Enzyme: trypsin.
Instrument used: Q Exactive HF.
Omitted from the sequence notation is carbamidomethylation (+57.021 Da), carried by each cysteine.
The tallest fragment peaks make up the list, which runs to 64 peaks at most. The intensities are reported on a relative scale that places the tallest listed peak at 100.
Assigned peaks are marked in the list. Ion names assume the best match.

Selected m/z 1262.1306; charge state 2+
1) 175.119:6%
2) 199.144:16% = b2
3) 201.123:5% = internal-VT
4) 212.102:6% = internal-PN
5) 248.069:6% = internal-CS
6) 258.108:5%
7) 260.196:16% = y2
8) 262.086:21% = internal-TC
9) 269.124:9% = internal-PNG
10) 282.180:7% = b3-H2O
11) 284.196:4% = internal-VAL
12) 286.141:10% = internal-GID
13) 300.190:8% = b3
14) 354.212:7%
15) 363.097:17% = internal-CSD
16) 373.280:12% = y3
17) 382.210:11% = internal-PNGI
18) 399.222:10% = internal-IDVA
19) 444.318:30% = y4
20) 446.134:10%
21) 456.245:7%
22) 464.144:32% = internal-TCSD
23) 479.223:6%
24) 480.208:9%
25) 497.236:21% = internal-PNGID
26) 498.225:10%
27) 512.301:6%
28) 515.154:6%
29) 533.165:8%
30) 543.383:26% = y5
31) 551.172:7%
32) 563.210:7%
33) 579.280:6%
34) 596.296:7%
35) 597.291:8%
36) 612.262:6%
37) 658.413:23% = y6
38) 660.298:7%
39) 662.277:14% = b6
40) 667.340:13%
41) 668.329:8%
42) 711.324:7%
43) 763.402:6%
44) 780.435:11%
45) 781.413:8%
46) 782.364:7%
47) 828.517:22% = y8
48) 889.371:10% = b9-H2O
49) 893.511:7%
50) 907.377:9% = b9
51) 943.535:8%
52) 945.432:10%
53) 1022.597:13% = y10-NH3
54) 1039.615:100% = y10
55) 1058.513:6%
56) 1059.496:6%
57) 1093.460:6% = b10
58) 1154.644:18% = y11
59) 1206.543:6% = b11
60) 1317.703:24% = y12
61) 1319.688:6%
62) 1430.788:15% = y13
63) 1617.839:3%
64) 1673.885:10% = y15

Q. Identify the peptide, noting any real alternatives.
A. VVTCSDSTGWIYDPNGIDVALLK
Assignment confidence: very high
Next best: none in contention

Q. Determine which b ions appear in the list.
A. b2, b3, b6, b9, b10 and b11.

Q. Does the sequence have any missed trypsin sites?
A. The peptide contains none.

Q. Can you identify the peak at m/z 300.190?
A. The ion b3 accounts for m/z 300.190: the first 3 residues (VVT), charge 1+.